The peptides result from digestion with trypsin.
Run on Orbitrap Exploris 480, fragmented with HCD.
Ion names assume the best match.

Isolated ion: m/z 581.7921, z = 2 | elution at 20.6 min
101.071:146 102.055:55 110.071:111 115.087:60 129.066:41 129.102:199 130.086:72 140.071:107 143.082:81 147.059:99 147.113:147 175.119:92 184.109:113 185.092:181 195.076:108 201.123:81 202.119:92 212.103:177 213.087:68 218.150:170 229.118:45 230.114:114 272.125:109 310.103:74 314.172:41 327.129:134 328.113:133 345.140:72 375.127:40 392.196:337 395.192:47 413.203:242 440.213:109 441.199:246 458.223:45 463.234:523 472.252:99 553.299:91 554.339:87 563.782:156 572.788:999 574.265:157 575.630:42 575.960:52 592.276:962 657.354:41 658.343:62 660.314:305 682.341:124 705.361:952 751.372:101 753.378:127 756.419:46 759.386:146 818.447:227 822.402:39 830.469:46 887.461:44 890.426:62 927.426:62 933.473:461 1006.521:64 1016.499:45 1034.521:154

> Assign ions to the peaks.
101.071 -> a1+; 102.055 -> imm. E; 129.102 -> y1-H2O+; 130.086 -> y1-NH3+; 147.113 -> y1+; 201.123 -> y2-NH3+; 202.119 -> a2+; 212.103 -> b2-H2O+; 213.087 -> b2-NH3+; 218.150 -> y2+; 229.118 -> int(DL); 230.114 -> b2+; 314.172 -> int(LEA); 327.129 -> b3-H2O+; 328.113 -> b3-NH3+; 345.140 -> b3+; 392.196 -> y3+; 440.213 -> b4-H2O+; 441.199 -> b4-NH3+; 458.223 -> b4+; 463.234 -> y4+; 553.299 -> b5-H2O+; 572.788 -> prec-H2O++; 574.265 -> y5-H2O+; 592.276 -> y5+; 682.341 -> b6-H2O+; 705.361 -> y6+; 753.378 -> b7-H2O+; 818.447 -> y7+; 927.426 -> b8-H2O+; 933.473 -> y8+; 1034.521 -> y9+

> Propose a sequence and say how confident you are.
QTDLLEAC[Propionamide]AK 0.90